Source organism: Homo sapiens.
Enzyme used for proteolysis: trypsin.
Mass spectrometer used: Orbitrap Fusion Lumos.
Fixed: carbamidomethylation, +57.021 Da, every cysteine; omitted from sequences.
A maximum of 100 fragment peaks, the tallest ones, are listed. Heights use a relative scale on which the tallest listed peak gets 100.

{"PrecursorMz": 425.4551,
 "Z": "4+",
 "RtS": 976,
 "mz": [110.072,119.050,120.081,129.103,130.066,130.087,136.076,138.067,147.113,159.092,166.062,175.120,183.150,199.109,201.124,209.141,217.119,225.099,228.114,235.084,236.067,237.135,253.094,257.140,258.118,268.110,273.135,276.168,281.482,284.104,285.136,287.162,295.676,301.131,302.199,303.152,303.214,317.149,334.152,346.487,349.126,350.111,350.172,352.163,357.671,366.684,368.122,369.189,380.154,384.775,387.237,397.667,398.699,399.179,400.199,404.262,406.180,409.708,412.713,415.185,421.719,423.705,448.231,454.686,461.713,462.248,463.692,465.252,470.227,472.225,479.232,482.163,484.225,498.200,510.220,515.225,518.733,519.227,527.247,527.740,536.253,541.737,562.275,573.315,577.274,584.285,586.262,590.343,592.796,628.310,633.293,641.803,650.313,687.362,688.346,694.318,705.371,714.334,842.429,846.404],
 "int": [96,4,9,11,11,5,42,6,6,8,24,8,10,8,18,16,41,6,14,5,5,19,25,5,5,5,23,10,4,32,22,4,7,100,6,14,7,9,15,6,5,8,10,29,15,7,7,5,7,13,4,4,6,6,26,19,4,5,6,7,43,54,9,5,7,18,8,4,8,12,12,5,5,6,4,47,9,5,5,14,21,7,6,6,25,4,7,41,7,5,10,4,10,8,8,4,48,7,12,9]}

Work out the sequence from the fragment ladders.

Precursor m/z 425.4551 at 4+ works out to 1697.791 Da neutral mass.

Starting from water plus a proton (19.018), the y series reads from the C-terminus:
y1 147.113: +128.095 = K
y2 303.214: +156.101 = R
y3 404.262: +101.048 = T
y4 590.343: +186.081 = W
y5 705.371: +115.028 = D
y6 842.429: +137.058 = H
Spacing between the final y ion and MH+: 856.37 = residues left unassigned

We read the b series from the N-terminus, starting from a proton (1.007):
b2 301.131: +300.124 = a gap consistent with H + Y, or N + W
b3 400.199: +99.068 = V
b4 515.225: +115.026 = D
b5 628.310: +113.085 = L/I

Across the two ladders, b 628.310 to the complement of y 842.429: 229.07 = a gap consistent with D + N

Together the steps give [300.124 Da]VDL[229.07 Da]HDWTRK, with each open stretch written as its mass. Read L as L or I.

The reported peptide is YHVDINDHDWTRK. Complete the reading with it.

300.124: YH, 300.122 by calculation
229.07: ND, 229.070 by calculation
Total: 1697.791 Da calculated, 1697.791 Da from the precursor.

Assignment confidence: very high, 99%
Ions assigned:
  147.113 y1
  303.214 y2
  404.262 y3
  590.343 y4
  295.676 y4++
  705.371 y5
  842.429 y6
  421.719 y6++
  281.482 y6+++
  479.232 y7++
  536.253 y8++
  592.796 y9++
  650.313 y10++
  301.131 b2
  400.199 b3
  515.225 b4
  258.118 b4++
  628.310 b5
  129.103 y1-H2O
  130.087 y1-NH3
  387.237 y3-NH3
  573.315 y4-NH3
  287.162 y4-NH3++
  687.362 y5-H2O
  688.346 y5-NH3
  412.713 y6-H2O++
  470.227 y7-H2O++
  527.247 y8-H2O++
  527.740 y8-NH3++
  584.285 y9-NH3++
  641.803 y10-NH3++
  273.135 a2
  209.141 int(HV-CO)
  225.099 int(DH-CO)
  237.135 int(HV)
  253.094 int(DH)
  352.163 int(HVD)
  368.122 int(DHD)
  482.163 int(NDHD)
  110.072 imm H
  136.076 imm Y
  159.092 imm W